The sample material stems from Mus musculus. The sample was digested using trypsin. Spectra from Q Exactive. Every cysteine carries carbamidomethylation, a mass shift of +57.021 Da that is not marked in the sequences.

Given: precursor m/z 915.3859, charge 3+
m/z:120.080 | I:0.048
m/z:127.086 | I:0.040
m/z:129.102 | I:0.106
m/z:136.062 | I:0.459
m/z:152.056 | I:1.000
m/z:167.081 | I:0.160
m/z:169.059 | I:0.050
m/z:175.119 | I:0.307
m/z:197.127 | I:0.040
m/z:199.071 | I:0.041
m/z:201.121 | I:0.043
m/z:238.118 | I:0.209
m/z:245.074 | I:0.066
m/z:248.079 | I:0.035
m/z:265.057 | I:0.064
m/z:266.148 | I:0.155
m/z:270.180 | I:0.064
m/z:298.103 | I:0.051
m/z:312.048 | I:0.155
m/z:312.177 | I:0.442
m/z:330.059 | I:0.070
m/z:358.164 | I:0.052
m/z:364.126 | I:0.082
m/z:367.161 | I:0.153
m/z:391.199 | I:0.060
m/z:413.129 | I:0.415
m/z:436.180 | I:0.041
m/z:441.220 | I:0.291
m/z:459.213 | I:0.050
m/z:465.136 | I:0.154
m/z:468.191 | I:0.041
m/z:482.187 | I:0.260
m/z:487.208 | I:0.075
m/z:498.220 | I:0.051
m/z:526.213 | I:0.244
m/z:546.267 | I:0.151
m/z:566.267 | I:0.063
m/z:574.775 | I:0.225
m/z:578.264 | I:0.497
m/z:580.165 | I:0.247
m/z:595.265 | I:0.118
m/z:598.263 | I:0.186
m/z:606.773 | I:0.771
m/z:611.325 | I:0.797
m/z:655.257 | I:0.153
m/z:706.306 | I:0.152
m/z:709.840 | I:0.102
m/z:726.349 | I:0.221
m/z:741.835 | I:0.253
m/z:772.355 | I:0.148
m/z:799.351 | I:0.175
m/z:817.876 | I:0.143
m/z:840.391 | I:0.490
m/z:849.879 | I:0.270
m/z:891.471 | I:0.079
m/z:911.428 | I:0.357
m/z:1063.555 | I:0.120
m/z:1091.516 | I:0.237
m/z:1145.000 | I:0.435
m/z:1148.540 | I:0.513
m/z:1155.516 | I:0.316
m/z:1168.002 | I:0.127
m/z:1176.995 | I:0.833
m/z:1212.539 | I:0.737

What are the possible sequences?
(pyro)-QIPS(ph)AEDLETDGGGVGPM(ox)ANDGLEHR, probability 0.98

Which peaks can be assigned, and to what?
175.119 y1+ | 197.127 a2+ | 245.074 int. ED | 265.057 int. PS(ph) | 312.177 y2+ | 391.199 b4-H3PO4+ | 441.220 y3+ | 465.136 int. PS(ph)AE | 546.267 y10-CH4SO++ | 574.775 y11-CH4SO++ | 578.264 y10++ | 580.165 int. PS(ph)AED | 598.263 y11-NH3++ | 606.773 y11++ | 611.325 y5+ | 706.306 b7-H3PO4+ | 709.840 y15-CH4SO++ | 726.349 y6+ | 741.835 y15++ | 799.351 y16++ | 817.876 y17-CH4SO++ | 840.391 y7+ | 849.879 y17++ | 911.428 y8+ | 1091.516 y10-CH4SO+ | 1148.540 y11-CH4SO+ | 1155.516 y10+ | 1212.539 y11+